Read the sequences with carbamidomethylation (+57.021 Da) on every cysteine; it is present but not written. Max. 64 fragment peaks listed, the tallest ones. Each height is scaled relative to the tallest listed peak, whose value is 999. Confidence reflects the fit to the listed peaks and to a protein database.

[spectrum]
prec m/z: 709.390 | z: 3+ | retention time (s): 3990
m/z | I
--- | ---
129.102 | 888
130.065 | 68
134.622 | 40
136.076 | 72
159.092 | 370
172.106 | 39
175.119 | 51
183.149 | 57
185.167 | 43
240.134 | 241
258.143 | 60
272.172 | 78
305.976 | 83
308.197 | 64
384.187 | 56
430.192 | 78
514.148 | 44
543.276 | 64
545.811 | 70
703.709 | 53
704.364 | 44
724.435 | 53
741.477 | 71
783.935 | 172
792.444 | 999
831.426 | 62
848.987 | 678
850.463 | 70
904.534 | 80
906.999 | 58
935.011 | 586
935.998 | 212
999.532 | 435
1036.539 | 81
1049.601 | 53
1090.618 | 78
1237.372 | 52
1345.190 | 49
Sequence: KEGDLPPLWWYIVTRPR [confident, 99%]
PTMs: none | Calculated monoisotopic mass: 2125.1473 Da | Share of listed intensity explained: 70% | Backbone bonds with an ion: 10 of 16 | From protein: NADH dehydrogenase [ubiquinone] 1 beta subcomplex subunit 9 (NDUFB9, Q9Y6M9) | Order not fixed by the main ion series: G3-D4, P6-L8, I12-R15
Peak annotations:
mz,ion
136.076,imm. Y
159.092,imm. W
175.119,y1
240.134,b2-H2O
258.143,b2
272.172,y2
308.197,internal LPP
430.192,b4
543.276,b5
545.811,y8²⁺
703.709,prec-NH3³⁺
741.477,y6
783.935,y12-NH3²⁺
792.444,y12²⁺
848.987,y13²⁺
850.463,b8
904.534,y7
935.011,y15²⁺
999.532,y16²⁺
1036.539,b9
1090.618,y8

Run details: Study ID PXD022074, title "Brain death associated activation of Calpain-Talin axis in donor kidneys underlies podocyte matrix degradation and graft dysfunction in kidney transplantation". The material is from Homo sapiens. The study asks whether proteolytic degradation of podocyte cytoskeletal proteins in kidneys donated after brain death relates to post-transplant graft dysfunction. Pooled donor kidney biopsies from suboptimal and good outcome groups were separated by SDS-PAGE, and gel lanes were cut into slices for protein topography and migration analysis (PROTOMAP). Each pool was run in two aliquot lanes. Conditions of this sample: run type: fraction series; material: kidney cortex biopsy, pooled; fraction: gel slice 20. Digestion was done with trypsin. These spectra were measured on Q Exactive HF.